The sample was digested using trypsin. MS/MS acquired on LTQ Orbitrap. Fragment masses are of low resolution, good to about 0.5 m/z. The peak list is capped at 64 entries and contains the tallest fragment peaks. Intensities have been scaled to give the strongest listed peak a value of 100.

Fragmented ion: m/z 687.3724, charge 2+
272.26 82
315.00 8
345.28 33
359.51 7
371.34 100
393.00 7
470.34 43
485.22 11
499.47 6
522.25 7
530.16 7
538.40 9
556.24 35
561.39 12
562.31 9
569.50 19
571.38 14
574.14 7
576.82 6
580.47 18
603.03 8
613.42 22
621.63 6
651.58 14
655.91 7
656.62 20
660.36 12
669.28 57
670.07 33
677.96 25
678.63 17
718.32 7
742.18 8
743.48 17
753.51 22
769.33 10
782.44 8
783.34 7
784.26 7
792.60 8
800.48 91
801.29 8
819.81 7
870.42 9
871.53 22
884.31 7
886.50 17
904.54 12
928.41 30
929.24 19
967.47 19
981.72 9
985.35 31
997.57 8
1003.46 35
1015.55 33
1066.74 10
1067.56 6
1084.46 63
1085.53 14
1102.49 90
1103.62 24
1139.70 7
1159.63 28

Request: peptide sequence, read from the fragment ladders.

Neutral precursor mass: 1372.730 Da, from m/z 687.3724 at charge 2+.

y fragments, read from the C-terminus, starting with one water and one proton (19.018):
y(n) 371.34: +352.32 = a gap, left open
y(n) 470.34: +99.00 = V
y(n) 569.50: +99.16 = V
y(n) 656.62: +87.12 = S
y(n) 743.48: +86.86 = S
y(n) 800.48: +57.00 = G
y(n) 871.53: +71.05 = A
y(n) 928.41: +56.88 = G
y(n) 1015.55: +87.14 = S
y(n) 1102.49: +86.94 = S
y(n) 1159.63: +57.14 = G
Going from the last y ion to the whole peptide (MH+): 214.11 = a mass that would fit D + V, or L/I + T

With a proton (1.007) as the starting point, the b ladder from the N-terminus reads:
b(n) 574.14: +573.13 = a gap, left open
b(n) 718.32: +144.18 = a mass that would fit G + S
b(n) 904.54: +186.22 = a mass that would fit W, or A + D, or E + G, or S + V
b(n) 1003.46: +98.92 = V
The gap from the last b ion to the whole peptide (MH+, less water) is 352.27, which corresponds to a gap, left open

These steps get as far as (214.11 Da)GSSGAGSSVV(352.32 Da), leaving the gaps open.

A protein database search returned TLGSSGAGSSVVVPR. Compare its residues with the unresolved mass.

- TL: calculated 214.132, observed 214.11
- VPR: calculated 352.222, observed 352.32
Its calculated mass is 1372.731 Da, and the precursor gives 1372.730.

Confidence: 99%
Marked peaks:
371.34	y3
470.34	y4
569.50	y5
656.62	y6
743.48	y7
800.48	y8
871.53	y9
928.41	y10
1015.55	y11
1102.49	y12
1159.63	y13
580.47	y13 2+
574.14	b7
718.32	b9
904.54	b11
1003.46	b12
782.44	y8-H2O
997.57	y11-H2O
499.47	y11-H2O 2+
485.22	b6-H2O
556.24	b7-H2O
613.42	b8-H2O
886.50	b11-H2O
272.26	y2 or b3
678.63	p-H2O 2+
801.29	y8 isotope
929.24	y10 isotope
1103.62	y12 isotope